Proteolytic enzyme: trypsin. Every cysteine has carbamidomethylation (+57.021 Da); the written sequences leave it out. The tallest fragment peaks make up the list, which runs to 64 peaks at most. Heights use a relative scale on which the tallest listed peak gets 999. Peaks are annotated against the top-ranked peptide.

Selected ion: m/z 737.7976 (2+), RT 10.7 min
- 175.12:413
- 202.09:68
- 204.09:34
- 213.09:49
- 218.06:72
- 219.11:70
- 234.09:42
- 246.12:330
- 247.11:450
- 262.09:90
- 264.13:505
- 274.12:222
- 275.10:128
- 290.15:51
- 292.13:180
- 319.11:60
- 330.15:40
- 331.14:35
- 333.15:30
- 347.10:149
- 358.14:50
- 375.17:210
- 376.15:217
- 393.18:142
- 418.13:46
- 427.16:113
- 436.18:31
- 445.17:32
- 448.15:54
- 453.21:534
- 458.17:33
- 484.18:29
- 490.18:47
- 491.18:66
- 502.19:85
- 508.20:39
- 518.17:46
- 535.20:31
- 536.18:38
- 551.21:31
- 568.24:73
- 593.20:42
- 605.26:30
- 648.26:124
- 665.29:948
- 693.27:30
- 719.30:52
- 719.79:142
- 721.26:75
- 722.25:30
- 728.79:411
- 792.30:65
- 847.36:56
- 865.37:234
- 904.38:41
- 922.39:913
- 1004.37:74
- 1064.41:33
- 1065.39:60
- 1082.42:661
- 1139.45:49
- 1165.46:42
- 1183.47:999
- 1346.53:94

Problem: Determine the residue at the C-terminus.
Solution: Residue: arginine (R).

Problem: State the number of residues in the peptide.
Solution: The peptide has 12 residues.

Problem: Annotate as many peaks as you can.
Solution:
175.12  y1+ +R
290.15  y2+ +D
453.21  y3+ +Y
568.24  y4+ +D
665.29  y5+ +P
865.37  y7+ +EA
922.39  y8+ +G
1082.42  y9+ +C
1183.47  y10+ +T
1346.53  y11+ +Y
292.13  b2+ +QY
393.18  b3+ +T
436.18  y3-NH3+
551.21  y4-NH3+
648.26  y5-NH3+
719.30  y6-NH3+
847.36  y7-H2O+
904.38  y8-H2O+
1064.41  y9-H2O+
1065.39  y9-NH3+
1165.46  y10-H2O+
274.12  b2-H2O+
275.10  b2-NH3+
375.17  b3-H2O+
376.15  b3-NH3+
535.20  b4-H2O+
536.18  b4-NH3+
593.20  b5-NH3+
721.26  b6-H2O+
792.30  b7-H2O+
1004.37  b9-H2O+
264.13  a2+
728.79  parent-H2O++
213.09  internal PD
218.06  internal CG
234.09  internal TC-CO
262.09  internal TC
319.11  internal TCG
347.10  internal CGE
448.15  internal TCGE
491.18  internal PDYD

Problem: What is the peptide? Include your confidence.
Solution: QYTCGEAPDYDR
Estimated confidence: 99%
Close rivals: none

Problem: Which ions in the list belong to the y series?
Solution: y1, y2, y3, y4, y5, y7, y8, y9, y10 and y11.

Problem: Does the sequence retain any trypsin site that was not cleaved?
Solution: None.

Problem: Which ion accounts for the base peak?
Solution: The m/z 1183.47 peak is y10+, meaning the last 10 residues (TCGEAPDYDR), charge 1+.

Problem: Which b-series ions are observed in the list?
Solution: b2 and b3.